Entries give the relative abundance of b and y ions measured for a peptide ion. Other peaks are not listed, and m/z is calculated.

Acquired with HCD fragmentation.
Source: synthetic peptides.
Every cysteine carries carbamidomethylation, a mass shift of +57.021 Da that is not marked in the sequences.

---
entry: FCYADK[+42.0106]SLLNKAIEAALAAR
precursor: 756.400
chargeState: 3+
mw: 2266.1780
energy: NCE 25
mz: [308.106,317.193,430.277,471.170,501.314,542.207,564.330,572.352,657.234,677.414,701.394,720.930,727.361,783.903,805.983,814.478,848.424,863.497,883.943,885.515,899.015,919.461,980.547,1060.562]
h: [27,3,5,6,6,2,5,5,2,2,17,8,12,4,9,9,2,20,2,6,39,5,100,8]
ion: ["b2","y3","y4","b3","y5","b4","y11²⁺","y6","b5","y13²⁺","y7","y14²⁺","b12²⁺","b13²⁺","y15²⁺","y8","b14²⁺","y16²⁺","b15²⁺","y9","y17²⁺","b16²⁺","y18²⁺","y19²⁺"]

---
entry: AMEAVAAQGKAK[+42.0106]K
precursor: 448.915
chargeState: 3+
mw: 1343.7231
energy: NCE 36
mz: [147.113,203.085,317.218,332.127,351.219,386.737,388.255,403.165,422.256,471.790,507.309,516.350,571.830,573.372,701.430,772.468,843.505,942.573,1013.610]
h: [22,54,37,28,11,36,50,3,62,18,14,16,5,100,30,70,84,13,3]
ion: ["y1","b2","y2","b3","y6²⁺","y7²⁺","y3","b4","y8²⁺","y9²⁺","y10²⁺","y4","y11²⁺","y5","y6","y7","y8","y9","y10"]

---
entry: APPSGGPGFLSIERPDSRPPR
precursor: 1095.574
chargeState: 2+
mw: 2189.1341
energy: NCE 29
mz: [175.119,272.172,369.224,525.326,612.358,768.367,824.437,890.976,911.466,919.487,980.538,1008.518,1011.529,1060.056,1210.610,1366.711,1578.791]
h: [4,4,35,6,100,4,8,4,10,10,18,41,27,6,14,6,51]
ion: ["y1","y2","y3","y4","y5","b9","y7","y16²⁺","b18²⁺","y17²⁺","y8","b20²⁺","y19²⁺","y20²⁺","b13","b14","b16"]